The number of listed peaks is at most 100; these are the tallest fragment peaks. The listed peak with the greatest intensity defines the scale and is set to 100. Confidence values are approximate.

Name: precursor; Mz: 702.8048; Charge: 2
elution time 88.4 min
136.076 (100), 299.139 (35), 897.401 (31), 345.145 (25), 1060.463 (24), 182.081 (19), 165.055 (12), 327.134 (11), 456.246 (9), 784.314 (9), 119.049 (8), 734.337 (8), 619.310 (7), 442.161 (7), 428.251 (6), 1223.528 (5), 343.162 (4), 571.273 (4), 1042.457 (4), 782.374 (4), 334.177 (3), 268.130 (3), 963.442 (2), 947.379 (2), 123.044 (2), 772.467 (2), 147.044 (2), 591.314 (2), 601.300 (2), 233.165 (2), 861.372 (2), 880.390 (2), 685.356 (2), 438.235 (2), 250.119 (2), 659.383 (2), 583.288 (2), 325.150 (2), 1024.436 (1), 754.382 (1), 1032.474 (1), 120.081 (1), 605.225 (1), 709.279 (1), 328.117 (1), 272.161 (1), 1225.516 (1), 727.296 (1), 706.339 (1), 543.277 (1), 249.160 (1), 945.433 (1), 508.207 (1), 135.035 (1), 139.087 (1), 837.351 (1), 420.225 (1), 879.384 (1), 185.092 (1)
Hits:
1. YYDPSTGIYYY 99%
Molecular formula: C69H85N11O21
Calculated mass: 1403.5921 Da
Explained intensity: 77%
Bonds covered: 7 of 10
Labelled peaks: 136.076 is immonium Y, 182.081 is y1, 185.092 is int. PS, 272.161 is int. TGI, 299.139 is a2, 327.134 is b2, 334.177 is int. GIY, 343.162 is int. PSTG, 345.145 is y2, 442.161 is b3, 456.246 is int. PSTGI, 508.207 is y3, 619.310 is int. PSTGIY, 709.279 is b6-H2O, 727.296 is b6, 784.314 is b7, 879.384 is b8-H2O, 897.401 is b8, 945.433 is y8-H2O, 963.442 is y8, 1032.474 is a9, 1042.457 is b9-H2O, 1060.463 is b9, 1223.528 is b10

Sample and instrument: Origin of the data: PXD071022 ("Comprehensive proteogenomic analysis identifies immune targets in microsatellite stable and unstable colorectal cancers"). Taxonomy: Homo sapiens. Sample conditions: material: primary tumor tissue (colon); clinical group: colorectal adenocarcinoma; extract: HLA class I peptides (W6/32 immunoprecipitation). There was no protease digestion in this experiment. Measured on Orbitrap Ascend.